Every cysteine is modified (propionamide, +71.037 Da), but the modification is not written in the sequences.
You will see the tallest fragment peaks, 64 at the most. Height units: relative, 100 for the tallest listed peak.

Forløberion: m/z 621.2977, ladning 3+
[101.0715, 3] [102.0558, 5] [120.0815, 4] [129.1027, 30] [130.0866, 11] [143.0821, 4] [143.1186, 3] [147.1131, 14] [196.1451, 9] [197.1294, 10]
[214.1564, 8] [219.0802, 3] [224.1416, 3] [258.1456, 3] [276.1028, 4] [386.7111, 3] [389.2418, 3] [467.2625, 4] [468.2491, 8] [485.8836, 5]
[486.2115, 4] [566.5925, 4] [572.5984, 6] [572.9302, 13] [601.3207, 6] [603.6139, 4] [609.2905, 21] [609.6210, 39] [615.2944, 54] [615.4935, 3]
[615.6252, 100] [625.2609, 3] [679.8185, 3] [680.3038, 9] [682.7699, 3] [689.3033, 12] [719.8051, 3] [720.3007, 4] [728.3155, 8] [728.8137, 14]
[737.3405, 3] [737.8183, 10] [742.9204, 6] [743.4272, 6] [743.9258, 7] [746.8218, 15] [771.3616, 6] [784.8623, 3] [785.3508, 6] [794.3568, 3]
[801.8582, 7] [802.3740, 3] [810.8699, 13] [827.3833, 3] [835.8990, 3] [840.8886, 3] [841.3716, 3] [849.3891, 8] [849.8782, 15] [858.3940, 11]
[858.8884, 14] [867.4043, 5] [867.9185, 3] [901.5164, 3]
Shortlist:
1) QIKDWFIYEPDLEK + a calcium ion in place of two protons (+37.947 Da) (site open) | 90%
Observed mass: 1860.871 Da
Fragment annotation: 101.0715 -> a1, 102.0558 -> imm. E, 120.0815 -> imm. F, 129.1027 -> y1-18, 130.0866 -> y1-17, 147.1131 -> y1, 214.1564 -> a2, 224.1416 -> b2-18, 258.1456 -> y2-18, 389.2418 -> y3, 467.2625 -> b4-18, 468.2491 -> b4-17, 601.3207 -> y5, 615.2944 -> precursor-18(3+), 615.6252 -> precursor-17(3+), 679.8185 -> b10(2+), 680.3038 -> y10-18(2+), 689.3033 -> y10(2+), 728.3155 -> b11-18(2+), 728.8137 -> b11-17(2+), 737.8183 -> y11-18(2+), 746.8218 -> y11(2+), 784.8623 -> b12-18(2+), 785.3508 -> b12-17(2+), 801.8582 -> y12-18(2+), 810.8699 -> y12(2+), 849.3891 -> b13-18(2+), 849.8782 -> b13-17(2+), 858.3940 -> b13(2+), 858.8884 -> y13-17(2+), 867.4043 -> y13(2+)

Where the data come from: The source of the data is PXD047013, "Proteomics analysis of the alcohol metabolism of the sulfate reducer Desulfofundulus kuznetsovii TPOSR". Species of origin: Desulfofundulus sp. TPOSR. Sample details: strain: TPOSR (DSM 110707); genome: GCF_011393055.1; material: cells; treatment: lactate (20 mM) as electron donor; time: mid-exponential phase. Protein digestion was performed with trypsin. Instrument: Orbitrap Exploris 480, HCD.